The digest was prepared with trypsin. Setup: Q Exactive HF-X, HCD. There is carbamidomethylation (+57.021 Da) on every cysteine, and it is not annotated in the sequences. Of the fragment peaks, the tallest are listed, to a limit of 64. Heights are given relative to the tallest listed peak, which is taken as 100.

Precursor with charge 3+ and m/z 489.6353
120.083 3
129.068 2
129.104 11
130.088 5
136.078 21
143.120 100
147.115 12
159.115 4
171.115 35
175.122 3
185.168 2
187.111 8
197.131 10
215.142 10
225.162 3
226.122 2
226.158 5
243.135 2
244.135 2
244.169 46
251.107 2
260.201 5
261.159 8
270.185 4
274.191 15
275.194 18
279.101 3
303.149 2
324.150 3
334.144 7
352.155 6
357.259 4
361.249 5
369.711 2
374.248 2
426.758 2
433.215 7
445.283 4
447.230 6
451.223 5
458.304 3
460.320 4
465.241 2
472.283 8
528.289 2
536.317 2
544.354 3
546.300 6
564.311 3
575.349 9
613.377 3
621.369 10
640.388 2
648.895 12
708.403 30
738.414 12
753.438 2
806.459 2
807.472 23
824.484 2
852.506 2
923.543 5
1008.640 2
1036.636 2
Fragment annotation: 147.115 = y1 | 261.159 = y2 | 374.248 = y3 | 445.283 = y4 | 544.354 = y5 | 613.377 = y11++ | 648.895 = y12++ | 171.115 = b2 | 640.388 = b6 | 923.543 = b9 | 129.104 = y1-H2O | 130.088 = y1-NH3 | 244.135 = y2-NH3 | 806.459 = b8-H2O | 143.120 = a2
Proposed peptide: GIALREPSVVAINK (confidence 0.99)
Modified residues: none
Elemental formula: C65H115N19O19
Calculated monoisotopic mass: 1465.8617 Da
Matched intensity: 38%
Bonds covered: 8 of 13
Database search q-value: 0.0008
Source protein: Cell shape-determining protein MreB (mreB, A0A1D2KDI7)
Residues: 26-39
Taxon: Brochothrix thermosphacta
Residues whose order the peaks leave open: G1-I2, L4-E6, P7-V9
Further peaks fit a co-eluting peptide: GIVSYTIPK/2 at m/z 489.29, with 244.169 = y2 | 270.185 = b3 | 458.304 = y4 | 621.369 = y5 | 708.403 = y6 | 807.472 = y7